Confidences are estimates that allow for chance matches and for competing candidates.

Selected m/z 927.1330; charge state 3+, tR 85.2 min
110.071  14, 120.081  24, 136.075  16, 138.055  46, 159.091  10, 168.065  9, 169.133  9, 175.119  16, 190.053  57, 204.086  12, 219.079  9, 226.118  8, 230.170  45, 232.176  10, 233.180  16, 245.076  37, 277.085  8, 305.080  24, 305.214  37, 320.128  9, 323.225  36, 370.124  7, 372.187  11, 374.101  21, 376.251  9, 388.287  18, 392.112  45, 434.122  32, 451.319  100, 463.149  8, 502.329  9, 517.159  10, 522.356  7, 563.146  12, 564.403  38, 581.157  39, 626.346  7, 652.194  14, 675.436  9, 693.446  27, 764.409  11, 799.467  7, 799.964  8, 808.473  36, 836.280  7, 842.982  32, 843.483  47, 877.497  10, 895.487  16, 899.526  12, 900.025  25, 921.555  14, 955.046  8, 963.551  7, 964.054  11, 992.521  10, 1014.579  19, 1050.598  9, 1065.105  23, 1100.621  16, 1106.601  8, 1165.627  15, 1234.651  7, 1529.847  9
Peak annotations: 451.32 [y1], 564.40 [y2], 693.45 [y3], 808.47 [y4], 921.56 [y5], 1050.60 [y6], 1165.63 [y7], 799.47 [y8++], 842.98 [y9++], 899.53 [y10++], 963.55 [y11++], 190.05 [b1], 305.08 [b2], 434.12 [b3], 581.16 [b4], 652.19 [b5], 675.44 [y3-H2O], 955.05 [y11-NH3++], 370.12 [b3-CH4SO], 517.16 [b4-CH4SO], 563.15 [b4-H2O], 836.28 [b7-H2O], 277.09 [a2], 219.08 [internal M(+15.99)A], 245.08 [internal DE], 320.13 [internal M(+15.99)AT], 374.10 [internal DEM(+15.99)-H2O], 392.11 [internal DEM(+15.99)], 463.15 [internal DEM(+15.99)A], 764.41 [internal SK(+304.21)DE], 305.21 [tag ion], 799.96 [y8++ M+1], 843.48 [y9++ M+1], 900.03 [y10++ M+1], 964.05 [y11++ M+1]
Candidates, best first:
1. (+42.01)-M(+15.99)DEM(+15.99)ATTQISK(+304.21)DELDELK(+304.21)	99%
Formula: C104[13C]14H197N23[15N]4O44S2
Calculated mass: 2778.3800 Da
Mass error: -1.0 ppm
Cleavages seen: 16 of 17
Protein match: Plastin-3 (PLS3, P13797)
Position in protein: 1-18
Taxon: Homo sapiens
Observed mass: 2778.377 Da
Order taken from the database: none

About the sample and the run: Origin (species): Homo sapiens. The digesting enzyme was trypsin. Run on Orbitrap Exploris 480, fragmented with HCD.